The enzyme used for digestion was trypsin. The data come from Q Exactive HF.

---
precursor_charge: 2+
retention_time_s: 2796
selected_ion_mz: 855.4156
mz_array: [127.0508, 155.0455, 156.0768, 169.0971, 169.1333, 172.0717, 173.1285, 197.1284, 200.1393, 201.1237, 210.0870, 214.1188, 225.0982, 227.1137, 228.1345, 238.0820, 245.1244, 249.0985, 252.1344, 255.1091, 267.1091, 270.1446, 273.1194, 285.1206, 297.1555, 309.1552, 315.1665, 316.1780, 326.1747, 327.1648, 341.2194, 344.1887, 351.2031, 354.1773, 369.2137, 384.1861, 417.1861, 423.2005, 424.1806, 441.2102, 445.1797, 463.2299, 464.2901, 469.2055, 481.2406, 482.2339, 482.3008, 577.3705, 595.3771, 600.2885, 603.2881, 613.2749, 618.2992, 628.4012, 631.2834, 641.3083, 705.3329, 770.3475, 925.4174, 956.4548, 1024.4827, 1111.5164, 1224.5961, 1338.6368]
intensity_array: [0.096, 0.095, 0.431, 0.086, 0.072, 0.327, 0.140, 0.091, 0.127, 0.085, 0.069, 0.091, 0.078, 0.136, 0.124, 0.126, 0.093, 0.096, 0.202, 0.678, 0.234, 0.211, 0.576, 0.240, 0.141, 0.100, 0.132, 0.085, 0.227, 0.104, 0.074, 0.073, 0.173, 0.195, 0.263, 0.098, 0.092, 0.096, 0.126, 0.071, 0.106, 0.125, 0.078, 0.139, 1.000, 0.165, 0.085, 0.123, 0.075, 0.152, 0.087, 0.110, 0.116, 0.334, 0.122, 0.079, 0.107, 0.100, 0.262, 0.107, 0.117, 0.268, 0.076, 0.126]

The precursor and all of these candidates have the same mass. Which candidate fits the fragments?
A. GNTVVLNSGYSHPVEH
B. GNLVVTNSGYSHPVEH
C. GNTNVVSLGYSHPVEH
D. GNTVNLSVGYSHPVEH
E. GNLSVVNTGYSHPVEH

Selected: D, GNTVNLSVGYSHPVEH. Matched b and y ions by option: 10 for A, 8 for B, 10 for C, 13 for D and 9 for E.

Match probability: 0.99
Ion assignments:
m/z 156.0768: y1 +H
m/z 285.1206: y2 +E
m/z 384.1861: y3 +V
m/z 481.2406: y4 +P
m/z 618.2992: y5 +H
m/z 705.3329: y6 +S
m/z 925.4174: y8 +GY
m/z 1024.4827: y9 +V
m/z 1111.5164: y10 +S
m/z 1224.5961: y11 +L
m/z 1338.6368: y12 +N
m/z 172.0717: b2 +GN
m/z 273.1194: b3 +T
m/z 267.1091: y2-H2O
m/z 463.2299: y4-H2O
m/z 600.2885: y5-H2O
m/z 155.0455: b2-NH3
m/z 255.1091: b3-H2O
m/z 354.1773: b4-H2O
m/z 469.2055: b5-NH3
m/z 245.1244: a3
m/z 169.1333: int. PV-CO
m/z 173.1285: int. TV-CO
m/z 197.1284: int. PV
m/z 200.1393: int. NL-CO
m/z 201.1237: int. TV
m/z 214.1188: int. VN
m/z 225.0982: int. SH
m/z 228.1345: int. NL
m/z 297.1555: int. NTV-H2O
m/z 315.1665: int. NTV
m/z 445.1797: int. GYSH